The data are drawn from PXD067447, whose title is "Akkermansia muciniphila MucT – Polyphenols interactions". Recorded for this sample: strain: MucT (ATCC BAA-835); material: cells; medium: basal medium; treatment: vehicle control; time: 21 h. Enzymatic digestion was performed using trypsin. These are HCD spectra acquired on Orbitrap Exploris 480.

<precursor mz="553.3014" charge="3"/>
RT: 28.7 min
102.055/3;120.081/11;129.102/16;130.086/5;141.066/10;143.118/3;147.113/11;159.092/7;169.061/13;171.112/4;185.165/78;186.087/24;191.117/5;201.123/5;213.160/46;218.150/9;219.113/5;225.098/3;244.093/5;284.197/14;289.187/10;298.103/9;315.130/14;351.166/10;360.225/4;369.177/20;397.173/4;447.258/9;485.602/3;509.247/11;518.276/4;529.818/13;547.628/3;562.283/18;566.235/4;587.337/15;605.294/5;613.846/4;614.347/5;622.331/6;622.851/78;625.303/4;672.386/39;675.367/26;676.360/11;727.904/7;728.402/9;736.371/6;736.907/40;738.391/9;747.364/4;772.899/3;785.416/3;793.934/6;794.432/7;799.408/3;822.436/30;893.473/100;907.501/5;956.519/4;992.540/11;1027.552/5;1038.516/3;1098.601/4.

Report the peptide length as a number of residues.
16 residues.

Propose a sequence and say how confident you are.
{"ANEVADAIRKATEAAK": 0.99}

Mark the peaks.
147.113 -> y1+ | 218.150 -> y2+ | 289.187 -> y3+ | 529.818 -> y10++ | 587.337 -> y11++ | 622.851 -> y12++ | 672.386 -> y13++ | 736.907 -> y14++ | 793.934 -> y15++ | 186.087 -> b2+ | 315.130 -> b3+ | 129.102 -> y1-H2O+ | 130.086 -> y1-NH3+ | 201.123 -> y2-NH3+ | 613.846 -> y12-H2O++ | 727.904 -> y14-H2O++ | 785.416 -> y15-NH3++ | 169.061 -> b2-NH3+ | 298.103 -> b3-NH3+ | 397.173 -> b4-NH3+ | 547.628 -> precursor-NH3+++ | 102.055 -> imm E | 614.347 -> y12-H2O++ isotope | 728.402 -> y14-H2O++ isotope | 794.432 -> y15++ isotope
Likely also present: IVAFLDSAAAK/2 at m/z 553.32, with 213.160 -> b2+ | 284.197 -> b3+ | 360.225 -> y4+ | 447.258 -> y5+ | 562.283 -> y6+ | 675.367 -> y7+ | 822.436 -> y8+ | 893.473 -> y9+ | 992.540 -> y10+